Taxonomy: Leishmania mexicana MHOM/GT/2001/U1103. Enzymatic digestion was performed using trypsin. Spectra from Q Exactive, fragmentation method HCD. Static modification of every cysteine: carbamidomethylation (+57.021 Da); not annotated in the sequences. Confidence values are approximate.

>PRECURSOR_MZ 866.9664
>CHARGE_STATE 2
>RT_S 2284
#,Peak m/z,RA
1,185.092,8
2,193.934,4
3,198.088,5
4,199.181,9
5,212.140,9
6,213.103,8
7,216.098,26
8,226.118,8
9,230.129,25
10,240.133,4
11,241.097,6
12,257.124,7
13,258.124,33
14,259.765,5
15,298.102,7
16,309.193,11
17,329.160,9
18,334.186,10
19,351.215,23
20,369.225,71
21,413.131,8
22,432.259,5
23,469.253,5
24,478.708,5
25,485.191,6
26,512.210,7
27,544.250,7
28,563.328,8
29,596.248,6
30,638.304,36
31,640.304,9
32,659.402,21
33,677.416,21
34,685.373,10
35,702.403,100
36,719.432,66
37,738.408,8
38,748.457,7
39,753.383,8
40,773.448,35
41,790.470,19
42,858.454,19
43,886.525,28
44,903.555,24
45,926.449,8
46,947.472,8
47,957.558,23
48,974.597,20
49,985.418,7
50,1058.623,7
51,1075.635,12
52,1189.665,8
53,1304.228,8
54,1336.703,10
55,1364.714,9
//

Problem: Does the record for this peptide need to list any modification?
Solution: The answer is no.

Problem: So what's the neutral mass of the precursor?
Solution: That works out to 1731.918 Da: (m/z − 1.00728) × 2.

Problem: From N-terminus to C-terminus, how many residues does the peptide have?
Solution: Its length is 16 residues.

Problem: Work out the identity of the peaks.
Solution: 369.225 (y3), 719.432 (y6), 790.470 (y7), 903.555 (y8), 974.597 (y9), 1075.635 (y10), 1189.665 (y11), 738.408 (y14^2), 258.124 (b2), 329.160 (b3), 544.250 (b5), 1364.714 (b13), 351.215 (y3-H2O), 702.403 (y6-NH3), 773.448 (y7-NH3), 886.525 (y8-NH3), 957.558 (y9-NH3), 1058.623 (y10-NH3), 926.449 (b9-NH3), 230.129 (a2), 858.454 (p-NH3^2), 198.088 (internal NT-H2O), 216.098 (internal NT), 257.124 (internal AAN)

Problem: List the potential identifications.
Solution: {"WAANTNTALAPPRPPR": "99%"}

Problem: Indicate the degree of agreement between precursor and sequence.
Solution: Error +0.8 ppm vs. calculated m/z 866.9657.

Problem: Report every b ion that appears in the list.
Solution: b2, b3, b5 and b13.